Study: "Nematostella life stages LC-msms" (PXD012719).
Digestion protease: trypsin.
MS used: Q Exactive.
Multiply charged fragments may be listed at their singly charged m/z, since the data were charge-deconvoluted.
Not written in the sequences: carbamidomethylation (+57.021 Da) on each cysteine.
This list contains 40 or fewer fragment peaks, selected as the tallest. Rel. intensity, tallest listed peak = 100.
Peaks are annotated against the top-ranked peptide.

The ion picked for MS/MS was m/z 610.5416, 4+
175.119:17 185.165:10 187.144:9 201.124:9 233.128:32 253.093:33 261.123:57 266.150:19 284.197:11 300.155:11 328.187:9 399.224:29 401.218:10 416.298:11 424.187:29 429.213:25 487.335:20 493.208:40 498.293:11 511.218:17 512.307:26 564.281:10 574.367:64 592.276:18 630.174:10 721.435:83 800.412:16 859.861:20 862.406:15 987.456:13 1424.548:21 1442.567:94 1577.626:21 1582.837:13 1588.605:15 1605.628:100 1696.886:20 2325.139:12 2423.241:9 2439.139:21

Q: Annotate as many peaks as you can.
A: 175.119 -> y1 +R, 416.298 -> y3 +IK, 487.335 -> y4 +A, 574.367 -> y5 +S, 721.435 -> y6 +F, 1582.837 -> y13, 1696.886 -> y14 +N, 253.093 -> b2 +DH, 630.174 -> b5 +CCG, 1442.567 -> b12, 1605.628 -> b13 +Y, 859.861 -> b14^2+ +I, 1424.548 -> b12-H2O, 1588.605 -> b13-NH3, 1577.626 -> a13, 2439.139 -> parent

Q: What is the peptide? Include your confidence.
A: DHCCGLNAGRWDYIFSAIKR, 0.99